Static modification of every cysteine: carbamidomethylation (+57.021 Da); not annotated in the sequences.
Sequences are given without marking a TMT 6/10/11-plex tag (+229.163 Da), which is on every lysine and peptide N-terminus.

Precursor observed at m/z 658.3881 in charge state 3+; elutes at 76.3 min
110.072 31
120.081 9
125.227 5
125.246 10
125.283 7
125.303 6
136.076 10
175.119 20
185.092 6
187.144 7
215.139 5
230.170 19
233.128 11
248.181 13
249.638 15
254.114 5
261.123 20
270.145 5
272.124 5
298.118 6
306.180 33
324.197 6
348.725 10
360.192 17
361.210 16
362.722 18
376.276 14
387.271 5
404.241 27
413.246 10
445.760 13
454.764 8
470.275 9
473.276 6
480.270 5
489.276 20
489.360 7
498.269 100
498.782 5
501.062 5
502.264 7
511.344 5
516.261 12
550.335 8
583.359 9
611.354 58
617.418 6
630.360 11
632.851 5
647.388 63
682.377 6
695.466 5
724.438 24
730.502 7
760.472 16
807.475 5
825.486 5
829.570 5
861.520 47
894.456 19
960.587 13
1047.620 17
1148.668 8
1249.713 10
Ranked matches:
1) MHLLTTSVTLPYVLR, probability 0.99
Molecular formula: C88[13C]4H154N21[15N]O23S; Calculated monoisotopic mass: 1972.1382 Da; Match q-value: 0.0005
Explained peaks: 498.269 is b2, 647.388 is y5, 611.354 is b3, 861.520 is y7, 306.180 is b3++, 110.072 is imm(H), 404.241 is b5-H2O++, 724.438 is b4, 261.123 is internal-PY, 175.119 is y1, 230.170 is cleaved tag, 362.722 is b4++, 1047.620 is y9, 360.192 is internal-PYV, 760.472 is y6, 361.210 is b1, 249.638 is b2++, 960.587 is y8, 233.128 is internal-PY-CO, 630.360 is y5-NH3, 413.246 is b5++, 1249.713 is y11, 136.076 is imm(Y), 470.275 is a2, 583.359 is a3, 1148.668 is y10, 550.335 is y4, 454.764 is b6-H2O++, 187.144 is internal-LT-CO, 324.197 is y5++, 473.276 is internal-LPYV, 387.271 is y3, 825.486 is b5, 807.475 is b5-H2O, 215.139 is internal-LT

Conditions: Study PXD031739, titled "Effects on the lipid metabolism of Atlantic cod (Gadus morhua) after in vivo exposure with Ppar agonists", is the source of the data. This one is from Gadus morhua. Juvenile male Atlantic cod were injected with the Ppar agonists WY-14,643 or GW501516 at low and high dose, or with solvent control. Liver proteomics with TMT 10-plex labelling was used to study effects on lipid metabolism. Recorded for this sample: material: liver. The proteins had been digested by trypsin. Spectra from Q Exactive, fragmentation method HCD.